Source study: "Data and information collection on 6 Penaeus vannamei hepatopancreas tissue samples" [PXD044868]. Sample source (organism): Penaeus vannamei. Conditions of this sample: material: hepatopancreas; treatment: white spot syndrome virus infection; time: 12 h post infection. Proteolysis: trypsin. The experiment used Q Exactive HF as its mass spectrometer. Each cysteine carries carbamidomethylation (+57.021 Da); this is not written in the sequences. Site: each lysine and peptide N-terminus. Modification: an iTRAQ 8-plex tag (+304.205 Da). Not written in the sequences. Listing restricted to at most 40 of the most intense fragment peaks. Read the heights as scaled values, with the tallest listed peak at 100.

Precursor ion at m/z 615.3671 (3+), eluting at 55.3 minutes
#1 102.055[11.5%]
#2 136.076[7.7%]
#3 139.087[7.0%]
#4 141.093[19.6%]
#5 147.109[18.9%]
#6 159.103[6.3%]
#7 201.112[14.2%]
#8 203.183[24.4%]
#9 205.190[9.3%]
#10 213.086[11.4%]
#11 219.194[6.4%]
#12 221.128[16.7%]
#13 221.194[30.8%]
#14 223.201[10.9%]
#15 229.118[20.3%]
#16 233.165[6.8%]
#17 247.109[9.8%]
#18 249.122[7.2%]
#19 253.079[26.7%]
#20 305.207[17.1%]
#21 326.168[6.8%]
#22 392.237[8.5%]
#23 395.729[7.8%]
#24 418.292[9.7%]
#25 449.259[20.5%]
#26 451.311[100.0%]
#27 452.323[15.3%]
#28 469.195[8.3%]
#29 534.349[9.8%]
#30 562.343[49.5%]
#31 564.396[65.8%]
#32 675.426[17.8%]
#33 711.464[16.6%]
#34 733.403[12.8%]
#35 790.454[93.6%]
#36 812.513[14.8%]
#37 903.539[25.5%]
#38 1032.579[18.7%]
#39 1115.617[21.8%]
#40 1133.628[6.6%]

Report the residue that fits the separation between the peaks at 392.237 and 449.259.
They sit 57.022 apart, and that matches glycine (G) (residue mass 57.021).

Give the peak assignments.
| m/z | ion |
|---|---|
| 102.055 | Imm-E |
| 221.128 | TF-CO internal |
| 229.118 | LD internal |
| 249.122 | TF internal |
| 305.207 | cleaved tag |
| 392.237 | b1 |
| 449.259 | b2 |
| 451.311 | y1 |
| 534.349 | a3 |
| 562.343 | b3 |
| 564.396 | y2 |
| 675.426 | b4 |
| 711.464 | y3 |
| 790.454 | b5 |
| 812.513 | y4 |
| 903.539 | b6 |
| 1032.579 | b7 |
| 1115.617 | b8-H2O |
| 1133.628 | b8 |

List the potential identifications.
SGILDLETFLK
Confidence: 99%
Close rivals: none in contention

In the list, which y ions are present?
y1, y2, y3 and y4.

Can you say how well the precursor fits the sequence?
Computed m/z 615.3712, giving -6.6 ppm error.

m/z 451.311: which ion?
Peak at m/z 451.311, assigned y1: the last residue (K), charge 1+.

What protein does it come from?
Beta-galactosidase (C7M84_015058, A0A3R7MPL2), residues 140 to 150.